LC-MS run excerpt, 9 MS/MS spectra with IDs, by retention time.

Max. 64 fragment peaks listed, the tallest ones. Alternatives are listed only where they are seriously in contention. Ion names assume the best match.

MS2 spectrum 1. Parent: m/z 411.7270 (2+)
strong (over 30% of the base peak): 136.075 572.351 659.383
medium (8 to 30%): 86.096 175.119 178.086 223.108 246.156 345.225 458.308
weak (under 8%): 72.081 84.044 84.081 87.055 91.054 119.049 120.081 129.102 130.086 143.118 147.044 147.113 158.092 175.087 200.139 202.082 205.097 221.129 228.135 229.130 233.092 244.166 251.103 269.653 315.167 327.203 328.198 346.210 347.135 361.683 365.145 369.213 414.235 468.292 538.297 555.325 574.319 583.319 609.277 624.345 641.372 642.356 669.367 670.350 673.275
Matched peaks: 175.119: y1 +R; 246.156: y2 +A; 345.225: y3 +V; 458.308: y4 +L; 572.351: y5 +N; 659.383: y6 +S; 251.103: b2 +YS; 365.145: b3 +N; 158.092: y1-NH3; 229.130: y2-NH3; 328.198: y3-NH3; 555.325: y5-NH3; 641.372: y6-H2O; 642.356: y6-NH3; 233.092: b2-H2O; 347.135: b3-H2O; 223.108: a2; 200.139: NL-CO internal; 202.082: SN internal; 228.135: NL internal; 315.167: SNL internal; 327.203: NLV internal; 414.235: SNLV internal; 72.081: Imm-V; 86.096: Imm-L/I; 87.055: Imm-N; 136.075: Imm-Y
Ranking:
1) YSNLVAR (99%)
Modified residues: none; Precursor mass error: -0.1 ppm; Cleavages seen: 6 of 6; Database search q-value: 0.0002; Taxon: Pisum sativum; Order not fixed by the main ion series: none

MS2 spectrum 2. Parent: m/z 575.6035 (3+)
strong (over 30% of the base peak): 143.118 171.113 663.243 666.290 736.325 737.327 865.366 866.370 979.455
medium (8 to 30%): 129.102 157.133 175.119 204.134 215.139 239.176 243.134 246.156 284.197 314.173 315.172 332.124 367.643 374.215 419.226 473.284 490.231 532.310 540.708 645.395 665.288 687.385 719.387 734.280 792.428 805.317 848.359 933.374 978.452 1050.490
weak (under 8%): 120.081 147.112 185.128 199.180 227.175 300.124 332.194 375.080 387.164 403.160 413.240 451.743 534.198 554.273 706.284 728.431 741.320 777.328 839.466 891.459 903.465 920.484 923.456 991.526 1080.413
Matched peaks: 147.112: y1 +K; 204.134: y2 +G; 332.194: y3 +Q; 419.226: y4 +S; 532.310: y5 +L; 645.395: y6 +L; 792.428: y7 +M(ox); 920.484: y8 +Q; 991.526: y9 +A; 387.164: b3 +RDD; 534.198: b4 +M(ox); 663.243: b5 +E; 332.124: b5²⁺; 734.280: b6 +A; 367.643: b6²⁺; 805.317: b7 +A; 403.160: b7²⁺; 933.374: b8 +Q; 1080.413: b9 +M(ox); 540.708: b9²⁺; 129.102: y1-H2O; 728.431: y7-CH4SO; 903.465: y8-NH3; 451.743: y8-H2O²⁺; 741.320: b7-CH4SO; 706.284: a6; 554.273: p-CH4SO³⁺
Ranking:
1) RDDM(ox)EAAQM(ox)LLSQGK (99%)
Modified residues: oxidation on M4 and oxidation on M9; Precursor mass error: +1.0 ppm; Cleavages seen: 12 of 14; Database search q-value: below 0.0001; Taxon: Pisum sativum; Order not fixed by the main ion series: R1-D3

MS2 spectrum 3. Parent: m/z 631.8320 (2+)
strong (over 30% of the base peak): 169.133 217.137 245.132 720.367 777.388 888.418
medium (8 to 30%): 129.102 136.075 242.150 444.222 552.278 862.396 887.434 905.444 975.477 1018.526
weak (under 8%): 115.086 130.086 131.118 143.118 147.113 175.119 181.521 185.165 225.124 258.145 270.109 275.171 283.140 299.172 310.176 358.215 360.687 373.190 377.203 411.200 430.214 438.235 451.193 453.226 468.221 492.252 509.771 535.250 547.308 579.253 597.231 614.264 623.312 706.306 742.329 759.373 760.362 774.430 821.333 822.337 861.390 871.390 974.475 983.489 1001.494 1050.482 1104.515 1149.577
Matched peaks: 147.113: y1 +K; 310.176: y2 +Y; 438.235: y3 +Q; 552.278: y4 +N; 623.312: y5 +A; 720.367: y6 +P; 360.687: y6²⁺; 777.388: y7 +G; 905.444: y8 +Q; 453.226: y8²⁺; 1018.526: y9 +I; 509.771: y9²⁺; 1149.577: y10 +M; 245.132: b2 +LM; 358.215: b3 +I; 129.102: y1-H2O; 130.086: y1-NH3; 535.250: y4-NH3; 760.362: y7-NH3; 888.418: y8-NH3; 1001.494: y9-NH3; 217.137: a2; 242.150: IQ internal; 283.140: QGP internal; 299.172: IQG internal; 373.190: MIQ internal; 411.200: PANQ internal; 430.214: MIQG internal; 136.075: Imm-Y
Ranking:
1) LMIQGPANQYK (99%)
Modified residues: none; Precursor mass error: +0.4 ppm; Cleavages seen: 10 of 10; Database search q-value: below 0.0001; Taxon: Pisum sativum; Order not fixed by the main ion series: none

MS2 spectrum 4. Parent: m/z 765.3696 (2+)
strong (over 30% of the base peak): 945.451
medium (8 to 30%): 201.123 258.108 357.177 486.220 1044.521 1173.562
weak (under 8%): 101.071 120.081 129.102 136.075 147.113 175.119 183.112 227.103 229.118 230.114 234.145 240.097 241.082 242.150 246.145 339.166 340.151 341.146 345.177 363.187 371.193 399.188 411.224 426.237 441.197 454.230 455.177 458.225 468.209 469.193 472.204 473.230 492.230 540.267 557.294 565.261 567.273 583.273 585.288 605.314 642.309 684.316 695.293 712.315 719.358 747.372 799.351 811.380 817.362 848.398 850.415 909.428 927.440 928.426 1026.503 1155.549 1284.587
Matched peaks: 147.113: y1 +K; 234.145: y2 +S; 363.187: y3 +E; 492.230: y4 +E; 605.314: y5 +I; 719.358: y6 +N; 848.398: y7 +E; 945.451: y8 +P; 473.230: y8²⁺; 1044.521: y9 +V; 1173.562: y10 +E; 229.118: b2 +DL; 357.177: b3 +Q; 486.220: b4 +E; 585.288: b5 +V; 811.380: b7 +PE; 129.102: y1-H2O; 345.177: y3-H2O; 927.440: y8-H2O; 928.426: y8-NH3; 1026.503: y9-H2O; 1155.549: y10-H2O; 1284.587: y11-NH3; 642.309: y11-H2O²⁺; 339.166: b3-H2O; 340.151: b3-NH3; 468.209: b4-H2O; 469.193: b4-NH3; 567.273: b5-H2O; 201.123: a2; 458.225: a4; 557.294: a5; 227.103: PE internal; 230.114: QE-CO internal; 240.097: QE-H2O internal; 242.150: LQ internal; 258.108: QE internal; 341.146: PEN internal; 371.193: LQE internal; 454.230: QEVP internal; 583.273: PENIE internal; 712.315: PENIEE internal; 101.071: Imm-Q
Ranking:
1) DLQEVPENIEESK (99%)
Modified residues: none; Precursor mass error: -0.7 ppm; Cleavages seen: 11 of 12; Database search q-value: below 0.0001; Taxon: Pisum sativum; Order not fixed by the main ion series: D1-L2

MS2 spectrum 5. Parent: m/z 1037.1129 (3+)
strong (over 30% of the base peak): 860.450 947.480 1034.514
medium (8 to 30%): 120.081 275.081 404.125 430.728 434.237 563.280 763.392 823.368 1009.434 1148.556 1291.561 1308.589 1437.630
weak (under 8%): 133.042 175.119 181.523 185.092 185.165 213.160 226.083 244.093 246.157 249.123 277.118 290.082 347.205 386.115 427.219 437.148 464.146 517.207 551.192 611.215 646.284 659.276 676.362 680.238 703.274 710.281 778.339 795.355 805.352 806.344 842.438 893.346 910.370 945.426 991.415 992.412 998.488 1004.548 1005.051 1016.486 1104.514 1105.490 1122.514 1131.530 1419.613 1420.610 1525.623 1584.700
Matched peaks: 175.119: y1 +R; 246.157: y2 +A; 347.205: y3 +T; 434.237: y4 +S; 563.280: y5 +E; 676.362: y6 +I; 763.392: y7 +S; 860.450: y8 +P; 430.728: y8²⁺; 947.480: y9 +S; 1034.514: y10 +S; 1148.556: y11 +N; 1308.589: y12 +C(cam); 1437.630: y13 +E; 1584.700: y14 +F; 213.160: b2 +IV; 823.368: b7; 1009.434: b9 +GE; 1122.514: b10 +L; 1525.623: b13 +C(cam)NE; 842.438: y8-H2O; 1131.530: y11-NH3; 1291.561: y12-NH3; 646.284: y12-NH3²⁺; 1419.613: y13-H2O; 1420.610: y13-NH3; 659.276: b6-NH3; 805.352: b7-H2O; 806.344: b7-NH3; 991.415: b9-H2O; 992.412: b9-NH3; 1104.514: b10-H2O; 1105.490: b10-NH3; 185.165: a2; 185.092: SP internal; 226.083: NE-H2O internal; 244.093: NE internal; 249.123: EF-CO internal; 275.081: C(cam)N internal; 277.118: EF internal; 290.082: EC(cam) internal; 386.115: C(cam)NE-H2O internal; 404.125: C(cam)NE internal; 427.219: PSIE internal; 437.148: FEC(cam) internal; 464.146: DSM(ox)N internal; 517.207: ELC(cam)N internal; 551.192: C(cam)NEF internal; 120.081: Imm-F; 133.042: Imm-C(cam)
Ranking:
1) IVDSM(ox)NFGELC(cam)NEFEC(cam)NSSPSIESTAR (99%)
Modified residues: oxidation on M5, carbamidomethylation on C11 and carbamidomethylation on C16; Precursor mass error: +1.9 ppm; Cleavages seen: 18 of 26; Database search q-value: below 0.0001; Taxon: Pisum sativum; Order not fixed by the main ion series: I1-V2, D3-F7, G8-E9, C11-E13

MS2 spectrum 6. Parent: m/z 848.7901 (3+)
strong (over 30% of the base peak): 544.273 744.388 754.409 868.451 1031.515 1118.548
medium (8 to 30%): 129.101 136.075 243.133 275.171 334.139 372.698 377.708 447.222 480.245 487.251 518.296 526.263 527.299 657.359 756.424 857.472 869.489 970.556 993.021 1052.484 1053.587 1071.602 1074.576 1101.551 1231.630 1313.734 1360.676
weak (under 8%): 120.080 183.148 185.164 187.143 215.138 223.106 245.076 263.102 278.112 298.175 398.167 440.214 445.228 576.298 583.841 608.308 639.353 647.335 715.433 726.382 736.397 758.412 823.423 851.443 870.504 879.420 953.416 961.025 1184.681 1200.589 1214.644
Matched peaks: 275.171: y3 +GAK; 487.251: y5 +PD; 544.273: y6 +G; 754.409: y8 +PI; 377.708: y8²⁺; 868.451: y9 +N; 1031.515: y10 +Y; 1118.548: y11 +S; 1231.630: y12 +L; 1360.676: y13 +E; 657.359: b6; 756.424: b7 +V; 970.556: b9 +IT; 1071.602: b10 +T; 1184.681: b11 +L; 1313.734: b12 +E; 129.101: y1-H2O; 526.263: y6-H2O; 736.397: y8-H2O; 1214.644: y23-NH3²⁺; 1053.587: b10-H2O; 527.299: b10-H2O²⁺; 583.841: b11-H2O²⁺; 185.164: a2; 187.143: IT-CO internal; 215.138: IT internal; 243.133: LE internal; 278.112: YN internal; 445.228: TTLE internal; 480.245: PIGPD internal; 136.075: Imm-Y
Ranking:
1) VLKDNSVITTLELSYNPIGPDGAK (98%)
Modified residues: none; Precursor mass error: +0.1 ppm; Cleavages seen: 13 of 23; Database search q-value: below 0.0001; Taxon: Pisum sativum; Order not fixed by the main ion series: V1-S6, I8-T9, P17-I18, P20-D21, G22-K24
Probable co-eluting peptide: FDAILPPGTGAIM(ox)AVGSSQPTVVATK (3+), giving 263.102: b2; 334.139: b3; 447.222: b4; 715.433: y7; 1074.576: y11

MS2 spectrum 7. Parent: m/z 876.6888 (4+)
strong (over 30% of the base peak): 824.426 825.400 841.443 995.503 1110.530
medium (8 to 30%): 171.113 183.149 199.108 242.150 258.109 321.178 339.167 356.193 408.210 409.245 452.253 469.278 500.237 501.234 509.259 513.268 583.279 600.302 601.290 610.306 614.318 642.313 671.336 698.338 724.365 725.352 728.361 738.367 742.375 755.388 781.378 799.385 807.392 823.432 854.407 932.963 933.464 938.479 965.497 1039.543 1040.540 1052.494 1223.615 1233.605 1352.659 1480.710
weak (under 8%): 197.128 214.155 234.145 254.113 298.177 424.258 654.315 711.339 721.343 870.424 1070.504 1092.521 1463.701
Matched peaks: 234.145: y2 +SK; 321.178: y3 +S; 408.210: y4 +S; 509.259: y5 +T; 610.306: y6 +T; 738.367: y7 +Q; 825.400: y8 +S; 995.503: y10 +GI; 1110.530: y11 +D; 1223.615: y12 +I; 1352.659: y13 +E; 1480.710: y14 +Q; 932.963: y18²⁺; 242.150: b2 +QI; 356.193: b3 +N; 469.278: b4 +I; 671.336: b6 +SD; 742.375: b7 +A; 841.443: b8 +V; 1039.543: b10 +PT; 721.343: y7-NH3; 807.392: y8-H2O; 1092.521: y11-H2O; 1463.701: y14-NH3; 339.167: b3-NH3; 452.253: b4-NH3; 654.315: b6-NH3; 724.365: b7-H2O; 725.352: b7-NH3; 823.432: b8-H2O; 214.155: a2; 171.113: AV internal; 197.128: VP internal; 199.108: PT internal; 258.109: QE internal; 298.177: VPT internal; 409.245: PTPI internal; 500.237: PISSD internal; 513.268: PSSIQ internal; 642.313: PSSIQE internal; 933.464: y18²⁺ iso1; 1040.540: b10 iso1
Ranking:
1) QINISDAVPTPISSDTPSSIQEIDGISQTTSSSK (99%)
Modified residues: none; Precursor mass error: +2.8 ppm; Cleavages seen: 20 of 33; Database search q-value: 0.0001; Order not fixed by the main ion series: Q1-I2, S5-D6, P9-T10, P11-T16, P17-I20, G25-I26, S33-K34

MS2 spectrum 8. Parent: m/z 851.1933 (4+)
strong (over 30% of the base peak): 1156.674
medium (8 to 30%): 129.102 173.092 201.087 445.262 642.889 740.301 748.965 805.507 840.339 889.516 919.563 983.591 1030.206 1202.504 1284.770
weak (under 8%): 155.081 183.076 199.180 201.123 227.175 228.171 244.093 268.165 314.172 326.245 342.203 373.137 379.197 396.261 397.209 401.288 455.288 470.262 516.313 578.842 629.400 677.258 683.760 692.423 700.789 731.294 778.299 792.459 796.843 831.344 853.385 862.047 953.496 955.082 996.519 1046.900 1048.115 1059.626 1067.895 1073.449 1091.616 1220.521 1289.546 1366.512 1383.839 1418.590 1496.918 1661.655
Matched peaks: 401.288: y3 +IIR; 516.313: y4 +D; 629.400: y5 +L; 792.459: y6 +Y; 889.516: y7 +P; 445.262: y7²⁺; 1059.626: y9 +GL; 1156.674: y10 +P; 578.842: y10²⁺; 1284.770: y11 +K; 642.889: y11²⁺; 1383.839: y12 +V; 692.423: y12²⁺; 1496.918: y13 +L; 748.965: y13²⁺; 805.507: y14²⁺ +L; 862.047: y15²⁺ +I; 919.563: y16²⁺ +D; 955.082: y17²⁺ +A; 983.591: y18²⁺ +G; 1048.115: y19²⁺ +E; 953.496: y25³⁺; 996.519: y26³⁺ +E; 1030.206: y27³⁺ +T; 1067.895: y28³⁺ +L; 201.087: b2 +EA; 314.172: b3 +L; 1220.521: b10; 840.339: b15²⁺; 183.076: b2-H2O; 397.209: b4-H2O; 1073.449: b9-H2O; 1202.504: b10-H2O; 1289.546: b11-H2O; 1418.590: b12-H2O; 1661.655: b15-H2O; 831.344: b15-H2O²⁺; 173.092: a2; 155.081: PG internal; 199.180: IL-CO internal; 227.175: IL internal; 228.171: VK internal; 244.093: GAD internal; 268.165: PGL internal; 326.245: LLV internal; 342.203: DIL internal; 373.137: EGAD internal; 396.261: KPGL internal; 455.288: DILL internal
Ranking:
1) EALTEM(ox)REDESEGADILLVKPGLPYLDIIR (99%)
Modified residues: oxidation on M6; Precursor mass error: +0.1 ppm; Cleavages seen: 21 of 29; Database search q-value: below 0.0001; Order not fixed by the main ion series: E1-A2, M6-E10, G22-L23, I28-R30

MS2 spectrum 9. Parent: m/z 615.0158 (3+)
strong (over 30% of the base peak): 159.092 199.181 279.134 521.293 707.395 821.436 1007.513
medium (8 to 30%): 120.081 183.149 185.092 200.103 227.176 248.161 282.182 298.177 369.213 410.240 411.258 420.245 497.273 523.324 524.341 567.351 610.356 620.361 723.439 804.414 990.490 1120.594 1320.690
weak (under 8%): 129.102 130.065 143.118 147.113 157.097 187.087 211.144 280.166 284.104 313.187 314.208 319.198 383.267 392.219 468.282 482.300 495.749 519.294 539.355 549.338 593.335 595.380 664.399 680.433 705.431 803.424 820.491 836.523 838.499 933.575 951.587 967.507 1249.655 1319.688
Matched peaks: 147.113: y1 +K; 248.161: y2 +T; 319.198: y3 +A; 420.245: y4 +T; 521.293: y5 +T; 620.361: y6 +V; 707.395: y7 +S; 821.436: y8 +N; 1007.513: y9 +W; 1120.594: y10 +I; 1319.688: y12 +AQ; 227.176: b2 +II; 314.208: b3 +S; 411.258: b4 +P; 524.341: b5 +I; 595.380: b6 +A; 723.439: b7 +Q; 836.523: b8 +I; 129.102: y1-H2O; 803.424: y8-H2O; 804.414: y8-NH3; 990.490: y9-NH3; 495.749: y9-NH3²⁺; 705.431: b7-H2O; 199.181: a2; 383.267: a4; 157.097: SP-CO internal; 183.149: PI-CO internal; 185.092: SP internal; 200.103: AQ internal; 211.144: PI internal; 280.166: ISP-H2O internal; 282.182: PIA internal; 298.177: ISP internal; 313.187: IAQ internal; 369.213: SPIA internal; 410.240: PIAQ internal; 523.324: PIAQI internal; 159.092: Imm-W; 1320.690: y12 iso1
Ranking:
1) IISPIAQIWNSVTTATK (99%)
Modified residues: none; Precursor mass error: +0.3 ppm; Cleavages seen: 15 of 16; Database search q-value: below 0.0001; Taxon: Pisum sativum; Order not fixed by the main ion series: none

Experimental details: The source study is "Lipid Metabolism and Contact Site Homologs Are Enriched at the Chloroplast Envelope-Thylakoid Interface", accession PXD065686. The biological material was derived from Lathyrus oleraceus. Conditions of this sample: material: chloroplast membrane fraction; extract: sucrose gradient membrane fraction, in-gel tryptic digest. Protease for the digest: trypsin. MS used: Orbitrap Eclipse.